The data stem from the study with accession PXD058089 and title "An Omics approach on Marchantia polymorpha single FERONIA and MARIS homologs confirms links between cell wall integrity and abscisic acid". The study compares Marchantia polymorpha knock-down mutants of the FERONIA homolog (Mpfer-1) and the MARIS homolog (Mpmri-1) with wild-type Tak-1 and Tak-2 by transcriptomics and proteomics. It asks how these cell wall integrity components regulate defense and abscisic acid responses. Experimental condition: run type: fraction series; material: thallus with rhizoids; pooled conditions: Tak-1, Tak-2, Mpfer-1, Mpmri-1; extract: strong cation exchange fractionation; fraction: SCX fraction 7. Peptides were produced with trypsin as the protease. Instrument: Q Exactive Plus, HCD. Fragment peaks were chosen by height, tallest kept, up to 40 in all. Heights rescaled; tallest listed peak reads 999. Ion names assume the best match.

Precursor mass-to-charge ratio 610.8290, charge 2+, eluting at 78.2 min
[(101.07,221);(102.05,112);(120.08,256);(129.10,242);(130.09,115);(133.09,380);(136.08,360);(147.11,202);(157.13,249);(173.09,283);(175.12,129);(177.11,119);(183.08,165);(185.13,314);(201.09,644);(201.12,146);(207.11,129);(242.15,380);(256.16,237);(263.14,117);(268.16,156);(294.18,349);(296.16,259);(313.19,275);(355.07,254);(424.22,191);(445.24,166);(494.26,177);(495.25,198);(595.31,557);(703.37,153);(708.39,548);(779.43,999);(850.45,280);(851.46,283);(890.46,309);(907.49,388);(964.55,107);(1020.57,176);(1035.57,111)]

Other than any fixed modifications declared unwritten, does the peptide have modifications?
No.

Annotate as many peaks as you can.
- 779.43: y7
- 201.09: b2
- 595.31: y5
- 708.39: y6
- 907.49: y8
- 242.15: int. LQ
- 294.18: y2
- 185.13: int. AL
- 890.46: y8-NH3
- 173.09: a2
- 313.19: int. ALQ
- 296.16: b3-H2O
- 120.08: immonium F
- 157.13: int. AL-CO
- 129.10: y1-H2O
- 101.07: immonium Q
- 147.11: y1
- 495.25: b5-H2O
- 424.22: b4-H2O
- 494.26: y4
- 1020.57: y9
- 445.24: y8-H2O(2+)
- 183.08: b2-H2O
- 130.09: y1-NH3
- 102.05: a1

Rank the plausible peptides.
EALQAITAEFK
Est. probability: 0.99
Lower-ranked matches: none found